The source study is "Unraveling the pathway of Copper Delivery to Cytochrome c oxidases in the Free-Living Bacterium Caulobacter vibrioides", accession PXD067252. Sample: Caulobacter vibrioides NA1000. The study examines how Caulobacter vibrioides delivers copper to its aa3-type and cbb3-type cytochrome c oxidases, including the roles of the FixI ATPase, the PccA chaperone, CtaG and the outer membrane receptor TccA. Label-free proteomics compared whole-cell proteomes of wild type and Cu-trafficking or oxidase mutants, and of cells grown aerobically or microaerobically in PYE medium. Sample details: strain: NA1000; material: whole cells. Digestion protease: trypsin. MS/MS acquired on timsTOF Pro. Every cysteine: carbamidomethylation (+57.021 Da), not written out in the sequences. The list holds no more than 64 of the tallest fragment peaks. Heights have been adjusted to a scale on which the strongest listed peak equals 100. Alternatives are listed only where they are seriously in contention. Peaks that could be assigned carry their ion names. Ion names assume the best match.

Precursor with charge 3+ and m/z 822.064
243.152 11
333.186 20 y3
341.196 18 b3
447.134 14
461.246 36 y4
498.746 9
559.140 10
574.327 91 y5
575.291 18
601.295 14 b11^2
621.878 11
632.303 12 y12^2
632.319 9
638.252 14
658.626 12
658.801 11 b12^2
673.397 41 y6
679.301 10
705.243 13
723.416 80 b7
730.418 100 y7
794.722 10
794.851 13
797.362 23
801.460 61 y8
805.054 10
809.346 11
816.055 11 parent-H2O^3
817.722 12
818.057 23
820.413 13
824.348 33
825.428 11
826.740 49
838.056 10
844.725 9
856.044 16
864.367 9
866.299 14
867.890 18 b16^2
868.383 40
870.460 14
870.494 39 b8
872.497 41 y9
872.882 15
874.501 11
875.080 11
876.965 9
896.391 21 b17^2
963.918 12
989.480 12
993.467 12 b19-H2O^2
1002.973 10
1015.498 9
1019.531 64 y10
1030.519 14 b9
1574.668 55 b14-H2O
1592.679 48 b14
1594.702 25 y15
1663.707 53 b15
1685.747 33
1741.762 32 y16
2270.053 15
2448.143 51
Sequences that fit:
1. SPRPTAIFCGNDEM[Oxidation]AAGVLQSAR - 99%
Modified residues: oxidation on M14; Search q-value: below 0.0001; From protein: LacI-family transcriptional regulator (CCNA_01556, A0A0H3C7Q7); Residues: 260-282; Species: Caulobacter vibrioides; Measured neutral mass: 2463.170 Da